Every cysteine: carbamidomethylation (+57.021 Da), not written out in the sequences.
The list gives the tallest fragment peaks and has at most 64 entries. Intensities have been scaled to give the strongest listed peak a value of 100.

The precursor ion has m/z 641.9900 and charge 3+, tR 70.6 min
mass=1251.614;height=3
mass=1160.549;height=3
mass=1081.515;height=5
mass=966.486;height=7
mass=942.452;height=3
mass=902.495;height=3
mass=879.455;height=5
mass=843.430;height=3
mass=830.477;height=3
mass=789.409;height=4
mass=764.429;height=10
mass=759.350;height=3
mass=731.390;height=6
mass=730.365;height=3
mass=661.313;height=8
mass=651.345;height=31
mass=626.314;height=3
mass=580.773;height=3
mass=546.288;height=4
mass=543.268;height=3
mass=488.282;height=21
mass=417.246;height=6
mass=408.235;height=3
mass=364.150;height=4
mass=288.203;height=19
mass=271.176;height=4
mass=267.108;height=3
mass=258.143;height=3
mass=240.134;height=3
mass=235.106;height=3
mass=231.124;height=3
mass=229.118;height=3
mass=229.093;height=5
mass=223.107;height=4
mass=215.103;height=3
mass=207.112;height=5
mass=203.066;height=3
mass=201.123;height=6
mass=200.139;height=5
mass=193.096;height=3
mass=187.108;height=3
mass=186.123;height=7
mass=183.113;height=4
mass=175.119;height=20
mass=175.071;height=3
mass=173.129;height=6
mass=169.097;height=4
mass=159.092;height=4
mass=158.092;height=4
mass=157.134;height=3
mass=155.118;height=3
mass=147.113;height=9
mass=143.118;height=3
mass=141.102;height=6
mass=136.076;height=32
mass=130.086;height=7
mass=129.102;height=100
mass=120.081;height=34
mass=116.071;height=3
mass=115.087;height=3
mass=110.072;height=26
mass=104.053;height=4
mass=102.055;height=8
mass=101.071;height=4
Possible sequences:
1. AKGKEESLDSDLYAELR: 90%
Explained intensity: 53%; From protein: Platelet basic protein (PPBP, P02775); Protein positions: 46-62; Protein's organism: Homo sapiens
Labelled peaks: 175.119: y1 | 288.203: y2 | 417.246: y3 | 488.282: y4 | 651.345: y5 | 764.429: y6 | 879.455: y7 | 966.486: y8 | 1081.515: y9 | 200.139: b2 | 730.365: b7 | 1160.549: b11 | 580.773: b11++ | 158.092: y1-NH3 | 271.176: y2-NH3 | 183.113: b2-NH3 | 240.134: b3-NH3 | 120.081: b3-H2O++ | 626.314: b6-NH3 | 173.129: internal-SL-CO | 175.071: internal-DS-CO | 186.123: internal-KG | 201.123: internal-SL | 203.066: internal-DS | 207.112: internal-YA-CO | 229.118: internal-LD | 235.106: internal-YA | 258.143: internal-KE | 364.150: internal-YAE | 102.055: imm(E) | 136.076: imm(Y)

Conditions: The specimen is from Homo sapiens. Recorded for this sample: material: peripheral blood mononuclear cells; treatment: inflammatory stimulation plus dexamethasone; extract: nuclear proteins; method: Q Exactive LC-MS/MS. Spectra were acquired by HCD fragmentation.